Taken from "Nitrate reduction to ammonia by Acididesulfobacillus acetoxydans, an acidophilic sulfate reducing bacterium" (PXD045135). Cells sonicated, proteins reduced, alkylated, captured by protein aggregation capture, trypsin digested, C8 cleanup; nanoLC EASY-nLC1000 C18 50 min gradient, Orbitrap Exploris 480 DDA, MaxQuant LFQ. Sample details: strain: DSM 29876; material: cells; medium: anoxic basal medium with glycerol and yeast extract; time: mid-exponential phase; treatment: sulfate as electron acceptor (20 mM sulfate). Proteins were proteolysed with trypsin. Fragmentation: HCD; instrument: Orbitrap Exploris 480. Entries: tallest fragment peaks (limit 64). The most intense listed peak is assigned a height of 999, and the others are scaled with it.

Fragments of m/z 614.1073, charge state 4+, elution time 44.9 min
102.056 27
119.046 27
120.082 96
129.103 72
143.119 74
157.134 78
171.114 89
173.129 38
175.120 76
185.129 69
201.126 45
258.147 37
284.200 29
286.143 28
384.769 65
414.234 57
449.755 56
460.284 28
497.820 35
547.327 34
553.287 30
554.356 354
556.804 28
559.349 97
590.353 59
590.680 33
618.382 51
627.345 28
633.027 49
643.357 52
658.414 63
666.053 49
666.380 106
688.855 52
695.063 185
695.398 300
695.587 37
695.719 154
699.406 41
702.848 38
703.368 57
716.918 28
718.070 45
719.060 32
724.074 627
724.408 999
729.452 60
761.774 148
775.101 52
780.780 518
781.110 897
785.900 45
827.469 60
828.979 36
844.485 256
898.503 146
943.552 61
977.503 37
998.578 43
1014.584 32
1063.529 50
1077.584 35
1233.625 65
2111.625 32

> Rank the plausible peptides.
IGISSVEELFRDIPEPVRLKR (0.99)

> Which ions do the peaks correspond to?
y1 at 175.120; y6^2 at 384.769; y8^2 at 497.820; y9^2 at 554.356; y11^3 at 460.284; y15^3 at 633.027; y16^2 at 998.578; y16^3 at 666.053; y17^3 at 695.063; y18^3 at 724.074; y19^3 at 761.774; y20^3 at 780.780; b2 at 171.114; b3 at 284.200; a2 at 143.119; int(GIS) at 258.147; Imm-E at 102.056; Imm-F at 120.082; y17^3 M+1 at 695.398; y18^3 M+1 at 724.408; y20^3 M+1 at 781.110

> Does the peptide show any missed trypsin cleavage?
3 left uncut: after R11, R18 and K20.